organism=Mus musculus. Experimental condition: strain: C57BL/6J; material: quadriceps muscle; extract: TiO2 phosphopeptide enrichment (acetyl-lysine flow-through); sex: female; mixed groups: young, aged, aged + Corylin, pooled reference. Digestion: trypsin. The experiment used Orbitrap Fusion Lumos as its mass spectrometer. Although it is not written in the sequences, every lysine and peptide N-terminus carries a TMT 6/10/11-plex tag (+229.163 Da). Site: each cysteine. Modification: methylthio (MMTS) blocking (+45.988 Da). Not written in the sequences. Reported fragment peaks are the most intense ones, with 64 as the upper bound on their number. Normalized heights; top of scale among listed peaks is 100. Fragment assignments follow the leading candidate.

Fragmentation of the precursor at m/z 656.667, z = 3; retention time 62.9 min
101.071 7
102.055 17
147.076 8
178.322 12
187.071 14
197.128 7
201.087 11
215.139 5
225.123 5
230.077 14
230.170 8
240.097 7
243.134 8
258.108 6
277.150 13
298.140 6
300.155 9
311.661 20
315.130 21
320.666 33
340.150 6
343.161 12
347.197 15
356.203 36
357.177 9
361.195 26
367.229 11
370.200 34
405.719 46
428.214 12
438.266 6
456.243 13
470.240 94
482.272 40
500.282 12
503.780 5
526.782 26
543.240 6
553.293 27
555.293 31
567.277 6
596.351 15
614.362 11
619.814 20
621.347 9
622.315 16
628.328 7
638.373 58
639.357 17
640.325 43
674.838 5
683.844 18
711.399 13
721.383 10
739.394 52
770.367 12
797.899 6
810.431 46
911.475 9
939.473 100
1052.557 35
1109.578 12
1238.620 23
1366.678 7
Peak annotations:
y1: 147.076
b1: 367.229
b2: 438.266
b3: 553.293
b3(2+): 277.150
b4: 640.325
b4(2+): 320.666
b5: 739.394
b5(2+): 370.200
b6: 810.431
b6(2+): 405.719
b7: 939.473
b7(2+): 470.240
b8: 1052.557
b8(2+): 526.782
b9: 1109.578
b9(2+): 555.293
b10: 1238.620
b10(2+): 619.814
b11: 1366.678
b11(2+): 683.844
b13(2+): 797.899
y2-NH3: 243.134
y3-NH3: 357.177
b4-H2O: 622.315
b4-H2O(2+): 311.661
b5-H2O: 721.383
b5-H2O(2+): 361.195
b11-H2O(2+): 674.838
a5: 711.399
a7: 911.475
internal-AD: 187.071
internal-AE: 201.087
internal-DN: 230.077
internal-EQ-H2O: 240.097
internal-EQ: 258.108
internal-VAE: 300.155
internal-GEQ: 315.130
internal-IDN: 343.161
internal-LGEQ: 428.214
internal-IDNL: 456.243
Q immonium: 101.071
E immonium: 102.055
intact tag: 230.170
Proposed peptide: HADSVAELGEQIDNLQ (0.99)
Theoretical neutral mass: 1966.9799 Da | Matched intensity: 77% | Bonds covered: 13 of 15 | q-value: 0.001 | Measured neutral mass: 1966.979 Da | Termini: one end was not made by the enzyme | Order not fixed by the main ion series: I12-D13, N14-L15